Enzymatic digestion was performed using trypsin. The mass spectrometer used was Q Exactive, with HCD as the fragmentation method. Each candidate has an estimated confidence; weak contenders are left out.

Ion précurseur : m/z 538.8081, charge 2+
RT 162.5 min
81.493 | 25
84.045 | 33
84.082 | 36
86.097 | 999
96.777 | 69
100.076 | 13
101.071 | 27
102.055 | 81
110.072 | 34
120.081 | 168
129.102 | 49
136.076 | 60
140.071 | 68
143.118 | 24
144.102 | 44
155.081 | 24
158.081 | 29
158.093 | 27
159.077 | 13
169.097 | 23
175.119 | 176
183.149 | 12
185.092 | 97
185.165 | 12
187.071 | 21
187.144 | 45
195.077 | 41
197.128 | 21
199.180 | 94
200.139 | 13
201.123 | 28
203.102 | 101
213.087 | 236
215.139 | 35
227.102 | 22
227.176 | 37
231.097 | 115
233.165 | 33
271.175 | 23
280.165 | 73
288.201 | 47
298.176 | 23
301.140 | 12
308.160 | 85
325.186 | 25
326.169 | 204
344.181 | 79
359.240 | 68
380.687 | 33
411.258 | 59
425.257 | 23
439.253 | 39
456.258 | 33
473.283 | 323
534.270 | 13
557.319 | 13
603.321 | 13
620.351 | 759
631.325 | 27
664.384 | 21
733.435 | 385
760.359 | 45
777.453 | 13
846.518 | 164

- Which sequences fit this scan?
  ETLLFNALR (very strong)

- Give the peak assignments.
  m/z 86.097: imm. L/I
m/z 620.351: y5
m/z 733.435: y6
m/z 473.283: y4
m/z 213.087: b2-H2O
m/z 326.169: b3-H2O
m/z 175.119: y1
m/z 120.081: imm. F
m/z 846.518: y7
m/z 231.097: b2
m/z 203.102: a2
m/z 199.180: internal-LL-CO
m/z 102.055: a1
m/z 344.181: b3
m/z 359.240: y3
m/z 288.201: y2
m/z 187.144: internal-TL-CO
m/z 439.253: b4-H2O
m/z 227.176: internal-LL
m/z 215.139: internal-TL
m/z 456.258: y4-NH3
m/z 84.045: imm. E-H2O
m/z 158.093: y1-NH3
m/z 271.175: y2-NH3
m/z 197.128: internal-TL-H2O
m/z 603.321: y5-NH3

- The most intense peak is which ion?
  That's imm. L/I at m/z 86.097, in other words the immonium ion of leucine or isoleucine.

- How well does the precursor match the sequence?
  The mass error is -0.9 ppm, as the calculated m/z is 538.8086.

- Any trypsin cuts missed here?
  None present.

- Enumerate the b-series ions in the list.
  b2 and b3.